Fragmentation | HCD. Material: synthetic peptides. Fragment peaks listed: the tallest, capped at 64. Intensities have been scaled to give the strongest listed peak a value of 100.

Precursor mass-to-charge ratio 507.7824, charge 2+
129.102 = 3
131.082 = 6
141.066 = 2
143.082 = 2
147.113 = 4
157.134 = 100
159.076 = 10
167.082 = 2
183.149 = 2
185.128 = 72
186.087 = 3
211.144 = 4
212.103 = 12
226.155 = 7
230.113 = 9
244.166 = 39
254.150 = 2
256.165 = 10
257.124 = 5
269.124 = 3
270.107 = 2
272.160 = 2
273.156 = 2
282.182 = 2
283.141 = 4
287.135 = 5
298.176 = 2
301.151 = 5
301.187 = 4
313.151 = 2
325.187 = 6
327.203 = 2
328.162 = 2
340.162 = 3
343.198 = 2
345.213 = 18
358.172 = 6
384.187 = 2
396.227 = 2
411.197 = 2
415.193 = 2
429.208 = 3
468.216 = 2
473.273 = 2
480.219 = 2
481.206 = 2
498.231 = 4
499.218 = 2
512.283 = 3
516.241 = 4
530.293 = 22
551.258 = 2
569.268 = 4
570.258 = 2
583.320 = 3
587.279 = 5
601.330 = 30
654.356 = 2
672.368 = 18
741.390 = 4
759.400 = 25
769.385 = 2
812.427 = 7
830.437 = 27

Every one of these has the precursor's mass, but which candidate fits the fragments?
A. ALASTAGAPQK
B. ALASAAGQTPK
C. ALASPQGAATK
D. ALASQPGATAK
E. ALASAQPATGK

B

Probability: 99%
Ions assigned: 129.102 is y1-H2O; 131.082 is int AS-CO; 141.066 is int AS-H2O; 143.082 is int AA; 147.113 is y1; 157.134 is a2; 159.076 is int AS; 185.128 is b2; 186.087 is int GQ; 212.103 is int QT-H2O; 226.155 is y2-H2O; 230.113 is int QT; 244.166 is y2; 254.150 is int LAS-H2O; 256.165 is b3; 257.124 is int AGQ; 269.124 is int GQT-H2O; 272.160 is int LAS; 287.135 is int GQT; 301.151 is int ASAA; 325.187 is b4-H2O; 327.203 is y3-H2O; 328.162 is int AAGQ; 343.198 is b4; 345.213 is y3; 358.172 is int AGQT; 384.187 is int GQTP; 396.227 is b5-H2O; 473.273 is y4; 512.283 is y5-H2O; 530.293 is y5; 583.320 is y6-H2O; 601.330 is y6; 654.356 is y7-H2O; 672.368 is y7; 741.390 is y8-H2O; 759.400 is y8; 812.427 is y9-H2O; 830.437 is y9